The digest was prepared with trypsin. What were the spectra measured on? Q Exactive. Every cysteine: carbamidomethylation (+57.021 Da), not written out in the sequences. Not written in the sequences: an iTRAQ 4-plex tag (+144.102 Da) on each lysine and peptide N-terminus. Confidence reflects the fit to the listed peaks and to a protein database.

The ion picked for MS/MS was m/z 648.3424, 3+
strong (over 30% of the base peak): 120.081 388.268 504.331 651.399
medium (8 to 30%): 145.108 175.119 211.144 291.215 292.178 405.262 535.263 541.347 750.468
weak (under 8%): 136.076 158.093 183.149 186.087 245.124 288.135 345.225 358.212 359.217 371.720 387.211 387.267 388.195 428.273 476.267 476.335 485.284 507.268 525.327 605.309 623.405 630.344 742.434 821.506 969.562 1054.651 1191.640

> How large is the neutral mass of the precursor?
Result 1942.005 Da; calc: (m/z − 1.00728) × 3.

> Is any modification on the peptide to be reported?
No reportable modification.

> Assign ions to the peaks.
[(291.215, "y1 +K"), (388.268, "y2 +P"), (292.178, "b1 +F"), (405.262, "b2 +L"), (504.331, "b3 +V"), (651.399, "b4 +F"), (750.468, "b5 +V"), (821.506, "b6 +A"), (485.284, "y3-H2O"), (476.335, "a3"), (623.405, "a4"), (158.093, "internal AN-CO"), (186.087, "internal AN"), (120.081, "immonium F"), (145.108, "cleaved tag")]

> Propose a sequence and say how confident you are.
FLVFVANFDENDPK
Est. probability: 99%

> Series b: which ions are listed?
b1, b2, b3, b4, b5 and b6.

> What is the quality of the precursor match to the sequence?
That is an error of -1.4 ppm, since the calculated m/z is 648.3433.